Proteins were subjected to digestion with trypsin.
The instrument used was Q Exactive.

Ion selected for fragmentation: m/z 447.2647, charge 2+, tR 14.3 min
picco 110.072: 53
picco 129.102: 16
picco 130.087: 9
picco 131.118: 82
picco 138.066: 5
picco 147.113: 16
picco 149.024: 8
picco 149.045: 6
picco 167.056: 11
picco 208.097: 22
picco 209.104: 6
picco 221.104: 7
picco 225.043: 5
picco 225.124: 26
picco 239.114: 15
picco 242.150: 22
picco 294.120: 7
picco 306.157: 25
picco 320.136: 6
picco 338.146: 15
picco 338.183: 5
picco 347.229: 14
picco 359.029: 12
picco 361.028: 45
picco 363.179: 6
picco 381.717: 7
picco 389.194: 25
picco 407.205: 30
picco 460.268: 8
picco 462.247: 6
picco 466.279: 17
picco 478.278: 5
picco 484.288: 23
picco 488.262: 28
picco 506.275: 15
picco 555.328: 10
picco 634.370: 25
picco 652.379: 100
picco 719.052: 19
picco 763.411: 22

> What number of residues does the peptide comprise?
Residue count: 8.

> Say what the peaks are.
147.11 = y1, 347.23 = y3, 484.29 = y4, 555.33 = y5, 652.38 = y6, 242.15 = b2, 129.10 = y1-H2O, 130.09 = y1-NH3, 466.28 = y4-H2O, 634.37 = y6-H2O, 763.41 = y7-NH3, 381.72 = y7-H2O 2+, 225.12 = b2-NH3, 209.10 = AH internal, 221.10 = HT-H2O internal, 239.11 = HT internal, 306.16 = PAH internal, 338.18 = HTV internal, 407.21 = PAHT internal, 506.28 = PAHTV internal, 110.07 = imm. H

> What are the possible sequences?
#1 IQPAHTVK: high, 99%

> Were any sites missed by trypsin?
It has none.

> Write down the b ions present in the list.
b2.